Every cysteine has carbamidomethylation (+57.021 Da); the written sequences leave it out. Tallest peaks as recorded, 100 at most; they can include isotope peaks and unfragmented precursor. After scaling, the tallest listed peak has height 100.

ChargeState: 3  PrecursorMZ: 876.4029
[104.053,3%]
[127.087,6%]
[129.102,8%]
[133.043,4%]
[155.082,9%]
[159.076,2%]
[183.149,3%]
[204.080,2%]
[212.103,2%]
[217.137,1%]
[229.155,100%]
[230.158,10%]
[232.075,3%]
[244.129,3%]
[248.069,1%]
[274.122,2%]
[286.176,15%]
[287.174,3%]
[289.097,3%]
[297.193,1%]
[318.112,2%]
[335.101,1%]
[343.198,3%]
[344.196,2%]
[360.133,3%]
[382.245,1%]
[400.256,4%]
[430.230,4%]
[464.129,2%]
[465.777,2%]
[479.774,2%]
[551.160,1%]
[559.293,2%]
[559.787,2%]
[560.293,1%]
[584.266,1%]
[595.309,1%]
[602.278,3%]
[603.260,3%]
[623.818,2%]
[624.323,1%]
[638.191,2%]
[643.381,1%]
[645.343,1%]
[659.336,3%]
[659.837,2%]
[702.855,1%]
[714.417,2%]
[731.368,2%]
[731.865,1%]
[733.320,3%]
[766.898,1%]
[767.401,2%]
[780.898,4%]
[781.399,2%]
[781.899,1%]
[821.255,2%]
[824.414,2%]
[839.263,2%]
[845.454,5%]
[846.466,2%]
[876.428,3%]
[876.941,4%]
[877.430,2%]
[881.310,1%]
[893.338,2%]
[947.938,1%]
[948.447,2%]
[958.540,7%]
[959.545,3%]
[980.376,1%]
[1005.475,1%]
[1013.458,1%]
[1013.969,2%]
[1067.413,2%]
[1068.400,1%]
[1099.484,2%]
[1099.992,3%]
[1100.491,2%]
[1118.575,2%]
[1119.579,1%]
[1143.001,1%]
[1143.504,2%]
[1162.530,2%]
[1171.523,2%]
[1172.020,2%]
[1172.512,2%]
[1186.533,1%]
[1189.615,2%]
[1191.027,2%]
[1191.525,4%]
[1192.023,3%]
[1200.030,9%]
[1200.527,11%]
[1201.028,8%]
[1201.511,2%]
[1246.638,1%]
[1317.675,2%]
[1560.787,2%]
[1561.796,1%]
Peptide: GTKIKDAMICAGASGVSSCMGDSGGPL - confident
PTMs: only the fixed ones
Calculated mass: 2626.1859 Da
Matched intensity: 86%
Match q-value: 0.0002
Source protein: Chymotrypsinogen A (P00766)
Protein positions: 173-199
Protein's organism: Bos taurus
Ions assigned:
  104.053 Imm-M
  127.087 internal GP-CO
  133.043 Imm-C(cam)
  155.082 internal GP
  159.076 b2
  204.080 internal CA-CO
  212.103 internal GGP
  229.155 y2
  230.158 y2 isotope
  232.075 internal CA
  244.129 internal KD
  248.069 internal SC
  274.122 internal IC
  286.176 y3
  287.174 b3
  289.097 internal CAG
  318.112 internal DAM
  335.101 internal SSC
  343.198 y4
  360.133 internal CAGA
  382.245 b4-H2O
  400.256 b4
  430.230 y5
  464.129 internal CMGD
  479.774 b9++
  559.787 b10++
  560.293 b10++ isotope
  584.266 y7-H2O
  595.309 b11++
  602.278 y7
  623.818 b12++
  624.323 b12++ isotope
  643.381 b6
  659.336 b13++
  659.837 b13++ isotope
  702.855 b14++
  714.417 b7
  731.368 b15++
  731.865 b15++ isotope
  733.320 y8
  780.898 b16++
  781.399 b16++ isotope
  781.899 b16++ 2nd isotope
  824.414 b17++
  845.454 b8
  893.338 y9
  947.938 b19++
  948.447 b19++ isotope
  958.540 b9
  959.545 b9 isotope
  980.376 y10
  1013.458 b20++
  1067.413 y11
  1099.484 b22++
  1099.992 b22++ isotope
  1100.491 b22++ 2nd isotope
  1118.575 b10
  1119.579 b10 isotope
  1143.001 b23++
  1143.504 b23++ isotope
  1162.530 b24-H2O++
  1171.523 b24++
  1172.020 b24++ isotope
  1172.512 b24++ 2nd isotope
  1189.615 b11
  1191.027 b25-H2O++
  1191.525 b25-H2O++ isotope
  1192.023 b25-H2O++ 2nd isotope
  1200.030 b25++
  1200.527 b25++ isotope
  1201.028 b25++ 2nd isotope
  1246.638 b12
  1317.675 b13
  1560.787 b16
  1561.796 b16 isotope

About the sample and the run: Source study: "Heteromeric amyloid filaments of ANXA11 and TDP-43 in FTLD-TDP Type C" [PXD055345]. Sampled organism(s): Homo sapiens. Conditions of this sample: material: prefrontal cortex, sarkosyl-insoluble filament extract; clinical group: FTLD-TDP type C; extract: sarkosyl-insoluble, chymotrypsin digest; fraction: 3. Cleavage enzyme: chymotrypsin. Spectra from Q Exactive Plus, fragmentation method HCD.